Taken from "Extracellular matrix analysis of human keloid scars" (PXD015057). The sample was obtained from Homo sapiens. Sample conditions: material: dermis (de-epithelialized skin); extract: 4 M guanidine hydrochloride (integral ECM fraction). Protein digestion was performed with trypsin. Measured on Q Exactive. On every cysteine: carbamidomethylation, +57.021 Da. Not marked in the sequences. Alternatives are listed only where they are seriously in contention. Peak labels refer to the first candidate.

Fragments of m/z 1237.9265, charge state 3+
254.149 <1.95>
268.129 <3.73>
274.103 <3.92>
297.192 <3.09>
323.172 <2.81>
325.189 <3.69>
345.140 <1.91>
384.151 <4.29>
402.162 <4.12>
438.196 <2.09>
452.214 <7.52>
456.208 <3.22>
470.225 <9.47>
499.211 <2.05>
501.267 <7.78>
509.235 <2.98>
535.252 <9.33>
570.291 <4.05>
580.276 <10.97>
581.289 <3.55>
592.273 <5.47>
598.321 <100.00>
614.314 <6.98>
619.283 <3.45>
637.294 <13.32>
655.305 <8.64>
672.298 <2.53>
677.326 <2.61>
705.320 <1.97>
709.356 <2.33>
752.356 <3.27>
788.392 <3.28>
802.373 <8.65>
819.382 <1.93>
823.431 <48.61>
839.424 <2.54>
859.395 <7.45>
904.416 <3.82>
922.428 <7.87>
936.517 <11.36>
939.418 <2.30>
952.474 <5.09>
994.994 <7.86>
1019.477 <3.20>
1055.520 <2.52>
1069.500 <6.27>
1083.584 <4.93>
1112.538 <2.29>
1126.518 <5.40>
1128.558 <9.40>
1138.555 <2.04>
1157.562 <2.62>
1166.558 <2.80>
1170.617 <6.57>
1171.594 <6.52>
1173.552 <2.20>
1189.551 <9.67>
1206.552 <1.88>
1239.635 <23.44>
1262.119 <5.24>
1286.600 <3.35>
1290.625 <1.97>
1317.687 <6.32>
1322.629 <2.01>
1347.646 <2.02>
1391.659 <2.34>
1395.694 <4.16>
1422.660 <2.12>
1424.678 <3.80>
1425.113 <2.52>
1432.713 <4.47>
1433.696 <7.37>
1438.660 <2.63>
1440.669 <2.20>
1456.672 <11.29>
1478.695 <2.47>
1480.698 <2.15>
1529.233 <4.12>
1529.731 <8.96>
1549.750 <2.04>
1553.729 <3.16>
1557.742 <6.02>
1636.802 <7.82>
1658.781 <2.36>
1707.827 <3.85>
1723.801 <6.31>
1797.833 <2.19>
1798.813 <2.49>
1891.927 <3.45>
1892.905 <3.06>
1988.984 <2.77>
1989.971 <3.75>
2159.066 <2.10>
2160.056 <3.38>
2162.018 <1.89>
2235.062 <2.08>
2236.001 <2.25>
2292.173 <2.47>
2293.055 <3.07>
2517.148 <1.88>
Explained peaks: 598.321 = y(5)+; 823.431 = y(7)+; 637.294 = b(8)-H2O+; 936.517 = y(8)+; 1456.672 = b(17)+; 580.276 = b(7)-H2O+; 1189.551 = b(14)+; 1128.558 = y(21)++; 535.252 = int. PP[+15.9949]GPP[+15.9949]G; 1529.731 = y(30)++ 13C; 655.305 = b(8)+; 922.428 = b(11)+; 994.994 = y(18)++; 1636.802 = y(14)+; 501.267 = y(4)+; 452.214 = int. PPQE; 1170.617 = y(10)+; 1317.687 = y(11)+; 1723.801 = b(20)+; 1557.742 = y(31)++; 1262.119 = y(24)++; 1083.584 = y(9)+; 1432.713 = y(12)+; 384.151 = b(5)-H2O+; 1395.694 = y(27)++; 402.162 = b(5)+; 1529.233 = y(30)++; 274.103 = b(3)+; 1707.827 = y(15)+; 904.416 = b(11)-H2O+; 1989.971 = y(18)+ 13C; 268.129 = int. GPP[+15.9949]; 325.189 = int. AGPV; 581.289 = y(5)-NH3+; 1891.927 = y(17)+; 2160.056 = y(20)+ 13C; 1286.600 = b(15)+; 752.356 = b(9)+; 1019.477 = b(12)+; 1553.729 = b(18)+; 323.172 = int. PQP; 1988.984 = y(18)+; 1438.660 = b(17)-H2O+; 677.326 = int. PQPPQE; 709.356 = y(6)-NH3+; 1480.698 = y(29)++; 2159.066 = y(20)+; 438.196 = int. P[+15.9949]GPP[+15.9949]G; 499.211 = b(6)+; 1290.625 = y(25)++; 254.149 = int. GPV; 345.140 = b(4)+
What it could be:
#1 TGDAGPVGPP[+15.9949]GPP[+15.9949]GPP[+15.9949]GPP[+15.9949]GPPSAGFDFSFLPQPPQEK - 70%
Neutral mass: 3710.758 Da